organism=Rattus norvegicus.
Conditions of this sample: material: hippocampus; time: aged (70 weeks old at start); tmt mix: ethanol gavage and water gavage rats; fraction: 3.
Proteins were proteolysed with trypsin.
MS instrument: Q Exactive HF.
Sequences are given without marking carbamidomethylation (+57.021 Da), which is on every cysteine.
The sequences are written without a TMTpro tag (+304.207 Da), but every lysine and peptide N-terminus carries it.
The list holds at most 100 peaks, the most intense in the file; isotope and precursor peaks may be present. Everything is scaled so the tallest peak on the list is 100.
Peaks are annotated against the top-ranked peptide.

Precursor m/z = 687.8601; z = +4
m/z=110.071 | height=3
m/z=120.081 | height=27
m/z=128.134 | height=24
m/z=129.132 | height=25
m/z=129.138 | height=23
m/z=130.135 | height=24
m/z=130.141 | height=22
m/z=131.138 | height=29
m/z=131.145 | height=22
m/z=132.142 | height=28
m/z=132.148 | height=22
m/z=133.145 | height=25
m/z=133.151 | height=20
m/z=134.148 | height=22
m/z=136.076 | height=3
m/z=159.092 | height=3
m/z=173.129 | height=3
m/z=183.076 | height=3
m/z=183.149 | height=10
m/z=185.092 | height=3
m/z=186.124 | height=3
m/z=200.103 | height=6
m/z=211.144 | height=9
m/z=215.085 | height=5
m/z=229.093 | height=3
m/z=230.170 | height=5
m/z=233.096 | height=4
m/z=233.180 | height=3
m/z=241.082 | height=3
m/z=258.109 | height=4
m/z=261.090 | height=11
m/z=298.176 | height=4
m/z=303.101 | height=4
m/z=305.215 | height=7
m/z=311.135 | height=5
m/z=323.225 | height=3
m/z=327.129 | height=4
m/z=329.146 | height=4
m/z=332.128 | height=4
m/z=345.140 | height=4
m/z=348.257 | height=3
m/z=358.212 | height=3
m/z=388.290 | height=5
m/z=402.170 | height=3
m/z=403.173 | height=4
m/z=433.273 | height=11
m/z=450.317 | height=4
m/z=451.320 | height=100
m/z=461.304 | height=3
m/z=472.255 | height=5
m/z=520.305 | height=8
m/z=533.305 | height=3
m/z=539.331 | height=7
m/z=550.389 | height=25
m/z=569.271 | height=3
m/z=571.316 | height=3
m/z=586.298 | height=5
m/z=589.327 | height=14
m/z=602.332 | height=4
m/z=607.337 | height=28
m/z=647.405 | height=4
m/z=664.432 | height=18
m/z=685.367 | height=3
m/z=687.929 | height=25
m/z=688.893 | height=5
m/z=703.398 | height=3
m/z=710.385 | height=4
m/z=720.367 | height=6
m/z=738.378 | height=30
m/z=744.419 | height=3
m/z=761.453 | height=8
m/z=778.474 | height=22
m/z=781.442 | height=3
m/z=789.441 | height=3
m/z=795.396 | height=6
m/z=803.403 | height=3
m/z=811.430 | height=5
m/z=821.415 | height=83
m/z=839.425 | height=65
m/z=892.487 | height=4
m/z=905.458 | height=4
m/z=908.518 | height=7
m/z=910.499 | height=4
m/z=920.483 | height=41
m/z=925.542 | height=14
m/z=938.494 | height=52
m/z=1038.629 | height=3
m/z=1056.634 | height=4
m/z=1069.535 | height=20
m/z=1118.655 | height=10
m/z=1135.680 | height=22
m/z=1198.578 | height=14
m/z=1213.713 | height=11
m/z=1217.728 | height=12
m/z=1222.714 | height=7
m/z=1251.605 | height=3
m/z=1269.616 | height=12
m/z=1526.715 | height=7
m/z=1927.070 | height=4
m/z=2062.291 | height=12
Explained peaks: y1 = 451.32, y2 = 550.39, y3 = 664.43, y4 = 778.47, y5 = 925.54, y6 = 1038.63, y7 = 1135.68, y8 = 1222.71, b1 = 433.27, b2 = 520.31, b3 = 607.34, b4 = 738.38, b5 = 839.43, b6 = 938.49, b7 = 1069.54, b8 = 1198.58, b9 = 1269.62, b11 = 1526.72, y3-NH3 = 647.41, y4-NH3 = 761.45, y5-NH3 = 908.52, y7-NH3 = 1118.66, b3-H2O = 589.33, b4-H2O = 720.37, b5-H2O = 821.42, b6-H2O = 920.48, b9-H2O = 1251.61, a4 = 710.39, a5 = 811.43, a6 = 910.50, int. PL-CO = 183.15, int. SP = 185.09, int. AQ = 200.10, int. PL = 211.14, int. MT-H2O = 215.09, int. NN = 229.09, int. MT = 233.10, int. QE = 258.11, int. ME = 261.09, int. SPL = 298.18, int. EAQ-H2O = 311.14, int. QES-H2O = 327.13, int. EAQ = 329.15, int. MEA = 332.13, int. QES = 345.14, int. PLF = 358.21, int. PLFN = 472.26, int. PLFNN = 586.30, int. PLFNNV = 685.37, immonium F = 120.08, tag ion = 305.22, reporter ion = 128.13, reporter ion = 129.13, reporter ion = 129.14, reporter ion = 130.14, reporter ion = 130.14, reporter ion = 131.14, reporter ion = 131.15, reporter ion = 132.14, reporter ion = 132.15, reporter ion = 133.15, reporter ion = 133.15, reporter ion = 134.15
Putative peptide: QSSMTVMEAQESPLFNNVK, 99%
PTMs: only the fixed ones; Formula: C106[13C]14H196N26[15N]4O38S2; Theoretical neutral mass: 2747.4119 Da; Precursor mass error: -0.2 ppm; Measured neutral mass: 2747.411 Da; Residues whose order the peaks leave open: Q10-E11